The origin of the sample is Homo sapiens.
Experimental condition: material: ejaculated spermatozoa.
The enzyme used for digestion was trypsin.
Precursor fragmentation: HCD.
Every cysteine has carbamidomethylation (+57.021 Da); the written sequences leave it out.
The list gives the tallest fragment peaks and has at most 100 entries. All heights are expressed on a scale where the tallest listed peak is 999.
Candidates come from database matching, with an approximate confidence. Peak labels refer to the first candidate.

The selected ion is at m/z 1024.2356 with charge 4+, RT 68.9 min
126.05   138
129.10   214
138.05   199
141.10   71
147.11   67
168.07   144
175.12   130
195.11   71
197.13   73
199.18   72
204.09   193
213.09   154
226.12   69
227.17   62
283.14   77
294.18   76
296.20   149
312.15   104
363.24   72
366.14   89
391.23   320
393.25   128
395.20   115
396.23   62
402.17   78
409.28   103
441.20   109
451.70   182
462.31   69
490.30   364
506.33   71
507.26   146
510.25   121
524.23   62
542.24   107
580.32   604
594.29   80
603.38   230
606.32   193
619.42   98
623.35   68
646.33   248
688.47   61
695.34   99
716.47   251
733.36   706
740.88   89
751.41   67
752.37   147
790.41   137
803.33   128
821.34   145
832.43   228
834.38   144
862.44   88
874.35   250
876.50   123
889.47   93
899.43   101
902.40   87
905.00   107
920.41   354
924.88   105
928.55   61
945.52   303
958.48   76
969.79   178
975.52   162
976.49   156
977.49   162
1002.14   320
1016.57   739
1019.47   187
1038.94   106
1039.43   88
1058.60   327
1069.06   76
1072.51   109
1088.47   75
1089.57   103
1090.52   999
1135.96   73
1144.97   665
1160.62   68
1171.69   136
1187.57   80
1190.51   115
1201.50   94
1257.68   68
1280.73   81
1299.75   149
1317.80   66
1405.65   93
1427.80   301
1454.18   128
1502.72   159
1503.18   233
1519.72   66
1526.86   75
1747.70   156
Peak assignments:
| m/z | ion |
|---|---|
| 175.12 | y1+ |
| 395.20 | y3+ |
| 580.32 | y5+ |
| 695.34 | y6+ |
| 752.37 | y7+ |
| 899.43 | y8+ |
| 1190.51 | y10+ |
| 1747.70 | y15+ |
| 874.35 | y15++ |
| 924.88 | y16++ |
| 1038.94 | y18++ |
| 1144.97 | y20++ |
| 1405.65 | y25++ |
| 1454.18 | y26++ |
| 969.79 | y26+++ |
| 1502.72 | y27++ |
| 1002.14 | y27+++ |
| 821.34 | b8+ |
| 920.41 | b9+ |
| 1019.47 | b10+ |
| 510.25 | b10++ |
| 1090.52 | b11+ |
| 1187.57 | b12+ |
| 594.29 | b12++ |
| 740.88 | b15++ |
| 790.41 | b16++ |
| 1135.96 | y20-H2O++ |
| 803.33 | b8-H2O+ |
| 402.17 | b8-H2O++ |
| 902.40 | b9-H2O+ |
| 451.70 | b9-H2O++ |
| 1072.51 | b11-H2O+ |
| 294.18 | internal-PPV |
| 296.20 | internal-PVV |
| 312.15 | internal-PDV |
| 391.23 | internal-PPPV |
| 393.25 | internal-PPVV |
| 409.28 | internal-PVVL |
| 441.20 | internal-PDVE |
| 490.30 | internal-PPPVV |
| 506.33 | internal-PPVVL |
| 542.24 | internal-PDVET |
| 603.38 | internal-PPPVVL |
| 619.42 | internal-PPVVLL |
What it could be:
#1 KCSGTEASVVAPPPVVLLPDVETPSEEDCMFGN[Deamidated]GKGYR (confidence 99%)
Chemical formula: C176H277N45O61S3 | Precursor error: +0.3 ppm | Bond coverage: 19 of 37 | Source protein: Plasminogen (PLG, P00747) | Protein positions: 453-490 | Taxon: Homo sapiens | Observed mass: 4092.913 Da